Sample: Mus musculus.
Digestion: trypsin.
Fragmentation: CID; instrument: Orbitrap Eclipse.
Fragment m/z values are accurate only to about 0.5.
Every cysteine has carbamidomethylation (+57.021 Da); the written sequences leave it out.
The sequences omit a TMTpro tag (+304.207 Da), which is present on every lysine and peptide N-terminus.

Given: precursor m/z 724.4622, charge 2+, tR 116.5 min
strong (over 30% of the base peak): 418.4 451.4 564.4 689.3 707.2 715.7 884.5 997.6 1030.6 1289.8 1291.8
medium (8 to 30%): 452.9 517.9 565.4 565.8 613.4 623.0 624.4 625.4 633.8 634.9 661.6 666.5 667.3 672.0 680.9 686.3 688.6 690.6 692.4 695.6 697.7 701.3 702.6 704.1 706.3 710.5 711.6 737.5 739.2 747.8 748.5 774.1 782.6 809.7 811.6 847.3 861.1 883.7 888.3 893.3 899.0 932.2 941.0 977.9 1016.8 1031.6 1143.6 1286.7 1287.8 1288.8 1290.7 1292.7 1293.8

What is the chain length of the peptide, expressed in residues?
Residue count: 7.

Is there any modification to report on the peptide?
No, none to report.

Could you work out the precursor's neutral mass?
1446.910 Da, i.e. (m/z − 1.00728) × 2.

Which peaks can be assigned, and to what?
| m/z | ion |
|---|---|
| 418.4 | b(1) |
| 451.4 | y(1) |
| 564.4 | y(2) |
| 666.5 | b(3) |
| 667.3 | b(3) isotope |
| 711.6 | y(3) |
| 715.7 | precursor-H2O++ |
| 737.5 | b(4) |
| 782.6 | y(4) |
| 883.7 | y(5) |
| 884.5 | b(5) |
| 997.6 | b(6) |
| 1030.6 | y(6) |
| 1031.6 | y(6) isotope |

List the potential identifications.
LFTAFIK
Match probability: 0.99

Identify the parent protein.
Double-stranded RNA-specific editase 1 (Adarb1, Q91ZS8), residues 685 to 691.

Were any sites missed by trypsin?
No missed sites.